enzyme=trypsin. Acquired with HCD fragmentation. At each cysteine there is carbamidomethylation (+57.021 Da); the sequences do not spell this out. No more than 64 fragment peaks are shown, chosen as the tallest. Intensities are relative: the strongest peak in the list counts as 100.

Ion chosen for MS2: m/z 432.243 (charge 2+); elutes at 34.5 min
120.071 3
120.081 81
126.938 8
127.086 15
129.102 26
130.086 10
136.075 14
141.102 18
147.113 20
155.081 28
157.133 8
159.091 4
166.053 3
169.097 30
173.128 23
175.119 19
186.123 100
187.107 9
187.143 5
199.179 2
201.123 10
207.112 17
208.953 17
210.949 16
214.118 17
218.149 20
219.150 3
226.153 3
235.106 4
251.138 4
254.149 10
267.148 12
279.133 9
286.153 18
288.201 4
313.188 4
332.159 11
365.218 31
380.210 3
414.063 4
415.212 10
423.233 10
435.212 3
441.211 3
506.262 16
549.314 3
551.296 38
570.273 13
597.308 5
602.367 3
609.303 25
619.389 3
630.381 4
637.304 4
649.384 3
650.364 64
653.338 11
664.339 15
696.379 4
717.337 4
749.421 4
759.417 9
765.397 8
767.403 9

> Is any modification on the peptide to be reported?
No, nothing to report.

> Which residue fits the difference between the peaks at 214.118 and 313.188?
They sit 99.070 apart, and that matches valine (V) (residue mass 99.068).

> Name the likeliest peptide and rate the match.
1) NVVWFAK (confidence 99%)

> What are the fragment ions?
| m/z | ion |
|---|---|
| 186.123 | a(2)+ |
| 120.081 | imm F |
| 650.364 | y(5)+ |
| 551.296 | y(4)+ |
| 365.218 | y(3)+ |
| 129.102 | y(1)-H2O+ |
| 218.149 | y(2)+ |
| 147.113 | y(1)+ |
| 286.153 | VW internal |
| 214.118 | b(2)+ |
| 130.086 | y(1)-NH3+ |
| 423.233 | parent-H2O++ |
| 201.123 | y(2)-NH3+ |
| 313.188 | b(3)+ |
| 159.091 | imm W |

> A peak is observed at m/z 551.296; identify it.
m/z 551.296 corresponds to y(4)+, i.e. the last 4 residues (WFAK), charge 1+.

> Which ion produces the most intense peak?
That's a(2)+ at m/z 186.123, in other words the first 2 residues (NV), charge 1+, minus CO.

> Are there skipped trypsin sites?
No site was missed.